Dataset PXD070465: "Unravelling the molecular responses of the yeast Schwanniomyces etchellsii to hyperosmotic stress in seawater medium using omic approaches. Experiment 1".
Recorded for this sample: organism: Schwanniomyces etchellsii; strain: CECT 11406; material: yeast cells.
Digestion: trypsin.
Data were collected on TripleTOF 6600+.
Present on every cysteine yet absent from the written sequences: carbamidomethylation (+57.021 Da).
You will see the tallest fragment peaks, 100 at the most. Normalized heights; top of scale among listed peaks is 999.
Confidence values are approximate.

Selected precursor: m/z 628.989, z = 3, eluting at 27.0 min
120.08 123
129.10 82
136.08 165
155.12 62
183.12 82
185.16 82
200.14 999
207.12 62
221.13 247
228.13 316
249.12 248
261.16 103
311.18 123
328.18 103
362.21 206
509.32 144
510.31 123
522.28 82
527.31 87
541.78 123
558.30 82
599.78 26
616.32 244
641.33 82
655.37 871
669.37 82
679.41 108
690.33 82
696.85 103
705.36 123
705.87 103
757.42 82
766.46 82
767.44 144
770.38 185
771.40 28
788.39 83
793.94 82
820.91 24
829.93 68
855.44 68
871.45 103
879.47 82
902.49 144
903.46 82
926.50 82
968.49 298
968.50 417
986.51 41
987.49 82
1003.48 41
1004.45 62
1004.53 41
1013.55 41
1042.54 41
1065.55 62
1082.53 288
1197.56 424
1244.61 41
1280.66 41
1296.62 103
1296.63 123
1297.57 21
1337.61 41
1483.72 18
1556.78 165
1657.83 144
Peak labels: 200.14 (a2), 655.37 (y5), 1197.56 (y10), 968.50 (y8), 228.13 (b2), 1082.53 (y9), 249.12 (internal-TF), 221.13 (internal-TF-CO), 770.38 (y6), 1556.78 (y13), 1657.83 (y14), 705.36 (y12^2), 120.08 (immonium F), 311.18 (b3-H2O), 541.78 (y9^2), 1296.63 (y11), 261.16 (internal-FL), 696.85 (y12-NH3^2), 871.45 (y7), 558.30 (y4), 820.91 (y14-NH3^2)
Rank 1: NITFLVDNPTDPHVFR - 99%
Formula: C86H129N23O25 | Intensity explained: 57% | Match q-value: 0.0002 | Order taken from the database: N1-I2, H13-R16